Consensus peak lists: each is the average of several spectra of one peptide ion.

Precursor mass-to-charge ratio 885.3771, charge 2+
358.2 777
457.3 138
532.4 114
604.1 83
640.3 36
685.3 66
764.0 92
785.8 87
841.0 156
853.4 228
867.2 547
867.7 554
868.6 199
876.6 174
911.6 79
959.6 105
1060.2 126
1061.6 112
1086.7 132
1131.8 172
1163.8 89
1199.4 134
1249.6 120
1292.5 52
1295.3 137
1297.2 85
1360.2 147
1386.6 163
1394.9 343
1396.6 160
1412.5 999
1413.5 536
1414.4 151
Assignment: DESFC(+57.02)ATC(+57.02)DLNVPNK, confident
PTMs: carbamidomethylation on C5 and carbamidomethylation on C8
Calculated mass: 1768.7396 Da
Share of listed intensity explained: 45%
Bond coverage: 5 of 14
Protein: DNA polymerase epsilon catalytic subunit A (pol2, P87154)
Position in protein: 647-661
Taxon: Schizosaccharomyces pombe
Order not shown by the fragments: D1-C5, A6-T7, C8-L10, P13-K15
Fragment annotation: y3 = 358.2, y4 = 457.3, y8 = 959.6, y10 = 1131.8, b10 = 1199.4, b12 = 1412.5, b11-H2O = 1295.3, precursor-H2O²⁺ = 876.6, b12 13C = 1413.5

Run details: This one is from Schizosaccharomyces pombe. Precursor fragmentation: CID. Fragment masses are of low resolution, good to about 0.5 m/z.